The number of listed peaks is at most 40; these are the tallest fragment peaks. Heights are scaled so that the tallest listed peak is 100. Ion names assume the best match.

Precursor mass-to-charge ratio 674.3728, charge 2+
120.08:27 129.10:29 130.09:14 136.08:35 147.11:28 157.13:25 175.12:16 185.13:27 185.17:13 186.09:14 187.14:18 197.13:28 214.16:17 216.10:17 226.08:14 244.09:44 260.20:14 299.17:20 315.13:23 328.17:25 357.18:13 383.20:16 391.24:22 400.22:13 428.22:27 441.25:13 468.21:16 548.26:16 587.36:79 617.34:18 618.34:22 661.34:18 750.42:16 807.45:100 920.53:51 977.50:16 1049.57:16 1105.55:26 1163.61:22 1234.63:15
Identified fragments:
129.10,y1-H2O
130.09,y1-NH3
136.08,imm. Y
147.11,y1
157.13,a2
185.13,b2
186.09,AN internal
197.13,PV internal
216.10,NE-CO internal
226.08,NE-H2O internal
244.09,NE internal
260.20,y2
299.17,b3
315.13,ANE internal
328.17,PVM internal
357.18,NEI internal
391.24,y3
400.22,a4
428.22,b4
441.25,PVMI internal
587.36,y5
750.42,y6
807.45,y7
920.53,y8
1049.57,y9
1163.61,y10
Peptide: IANEIGYPVMIK
Certainty: high
Modifications: none; Chemical formula: C62H102N14O17S; Calculated monoisotopic mass: 1346.7268 Da; Mass error: +3.1 ppm; Share of listed intensity explained: 74%; Bonds covered: 9 of 11; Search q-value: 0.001; Precursor neutral mass: 1346.731 Da; Order not shown by the fragments: I1-A2, P8-V9

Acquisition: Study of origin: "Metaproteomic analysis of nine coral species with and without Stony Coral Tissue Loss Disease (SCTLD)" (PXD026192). Digestion protease: trypsin. Spectra from Orbitrap Fusion Lumos.